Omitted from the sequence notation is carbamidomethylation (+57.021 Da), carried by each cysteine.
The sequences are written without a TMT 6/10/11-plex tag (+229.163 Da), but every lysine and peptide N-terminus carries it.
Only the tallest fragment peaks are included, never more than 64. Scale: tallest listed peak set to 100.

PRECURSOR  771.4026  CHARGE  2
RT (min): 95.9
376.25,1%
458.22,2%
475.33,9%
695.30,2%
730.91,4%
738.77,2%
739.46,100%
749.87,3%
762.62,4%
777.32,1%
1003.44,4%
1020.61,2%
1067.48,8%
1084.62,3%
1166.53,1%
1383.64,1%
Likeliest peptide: NNPSYM[+15.9949]DVK
How sure: high, 90%
Could also be: -
Mods: oxidation on M6
Precursor error: -3.6 ppm
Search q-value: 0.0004
Organism: Rattus norvegicus
Residues the ladder does not order: N1-N2, P3-D7
Peak identities: 475.33 y2 | 762.62 p-H2O²⁺ | 1084.62 y7 | 458.22 b2 | 376.25 y1 | 1166.53 b8

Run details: The biological material was derived from Rattus norvegicus. Conditions of this sample: strain: Han Wistar (RjHan:WI); time: 12 weeks on diet; diet: CDAA and CSAA animals mixed in one TMT plex. Protein cleavage by trypsin. Precursors were fragmented using CID; instrument: Orbitrap Fusion Lumos. Fragments were measured at unit resolution, so match them within 0.5 m/z.